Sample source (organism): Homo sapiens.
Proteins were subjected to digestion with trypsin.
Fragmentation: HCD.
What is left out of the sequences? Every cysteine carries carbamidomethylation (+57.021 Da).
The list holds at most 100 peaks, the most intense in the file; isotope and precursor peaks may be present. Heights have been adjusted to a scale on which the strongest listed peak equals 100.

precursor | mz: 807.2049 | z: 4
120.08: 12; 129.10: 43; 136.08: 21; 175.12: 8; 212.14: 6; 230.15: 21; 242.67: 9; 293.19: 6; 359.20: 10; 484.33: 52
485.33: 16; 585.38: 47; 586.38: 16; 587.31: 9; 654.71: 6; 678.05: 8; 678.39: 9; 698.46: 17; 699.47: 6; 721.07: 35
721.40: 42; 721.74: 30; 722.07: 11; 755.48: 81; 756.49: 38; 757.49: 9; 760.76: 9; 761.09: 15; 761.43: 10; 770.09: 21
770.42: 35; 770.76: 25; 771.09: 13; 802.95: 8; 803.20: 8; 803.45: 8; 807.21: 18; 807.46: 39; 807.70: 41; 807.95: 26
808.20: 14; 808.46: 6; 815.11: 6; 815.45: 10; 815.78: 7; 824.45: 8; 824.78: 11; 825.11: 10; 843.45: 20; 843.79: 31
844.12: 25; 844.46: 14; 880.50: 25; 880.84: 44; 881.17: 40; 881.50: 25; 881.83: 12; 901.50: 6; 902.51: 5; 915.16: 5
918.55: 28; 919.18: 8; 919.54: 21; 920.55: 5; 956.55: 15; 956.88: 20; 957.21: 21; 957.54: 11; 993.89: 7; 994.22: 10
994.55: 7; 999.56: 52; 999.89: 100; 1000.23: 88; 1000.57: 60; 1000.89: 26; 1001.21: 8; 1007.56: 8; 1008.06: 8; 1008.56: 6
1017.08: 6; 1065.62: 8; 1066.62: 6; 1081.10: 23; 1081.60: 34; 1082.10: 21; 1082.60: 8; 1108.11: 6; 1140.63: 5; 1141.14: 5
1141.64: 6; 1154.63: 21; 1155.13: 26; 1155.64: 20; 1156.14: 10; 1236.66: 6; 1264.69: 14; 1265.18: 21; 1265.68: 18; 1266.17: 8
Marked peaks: 175.12 (y1 +R), 484.33 (y4 +PLV), 242.67 (y4^2+), 585.38 (y5 +T), 293.19 (y5^2+), 698.46 (y6 +I), 755.48 (y7 +G), 918.55 (y8 +Y), 1065.62 (y9 +F), 1007.56 (y17^2+), 880.50 (y23^3+), 956.55 (y25^3+ +LD), 999.56 (y26^3+ +E), 230.15 (b2 +TK), 359.20 (b3 +E), 587.31 (b5 +LD), 678.05 (b18^3+), 1081.10 (b19^2+ +E), 721.07 (b19^3+), 1154.63 (b20^2+ +F), 770.09 (b20^3+), 824.45 (b21^3+ +Y), 843.45 (b22^3+ +G), 212.14 (b2-H2O), 802.95 (parent-NH3^4+), 120.08 (immonium F), 136.08 (immonium Y), 485.33 (y4 isotope), 586.38 (y5 isotope), 678.39 (b18^3+ isotope), 699.47 (y6 isotope), 721.40 (b19^3+ isotope), 721.74 (b19^3+ 2nd isotope), 722.07 (b19^3+ 3rd isotope), 756.49 (y7 isotope), 757.49 (y7 2nd isotope), 770.42 (b20^3+ isotope), 770.76 (b20^3+ 2nd isotope), 771.09 (b20^3+ 3rd isotope), 803.20 (parent-NH3^4+ isotope), 803.45 (parent-NH3^4+ 2nd isotope), 824.78 (b21^3+ isotope), 825.11 (b21^3+ 2nd isotope), 843.79 (b22^3+ isotope), 844.12 (b22^3+ 2nd isotope), 844.46 (b22^3+ 3rd isotope), 880.84 (y23^3+ isotope), 881.17 (y23^3+ 2nd isotope), 881.50 (y23^3+ 3rd isotope), 956.88 (y25^3+ isotope), 957.21 (y25^3+ 2nd isotope), 957.54 (y25^3+ 3rd isotope), 999.89 (y26^3+ isotope), 1000.23 (y26^3+ 2nd isotope), 1000.57 (y26^3+ 3rd isotope), 1008.06 (y17^2+ isotope), 1008.56 (y17^2+ 2nd isotope), 1066.62 (y9 isotope), 1081.60 (b19^2+ isotope), 1082.10 (b19^2+ 2nd isotope), 1082.60 (b19^2+ 3rd isotope), 1155.13 (b20^2+ isotope), 1155.64 (b20^2+ 2nd isotope), 1156.14 (b20^2+ 3rd isotope)
Ranked matches: {"TKELDLRGVSINVLRHEAEFYGITPLVR": "99%"}
Mods: none; Elemental formula: C145H237N41O42; Precursor error: +7.3 ppm; Source protein: BTB/POZ domain-containing protein KCTD3 (KCTD3, Q9Y597); Species: Homo sapiens; Neutral mass: 3224.790 Da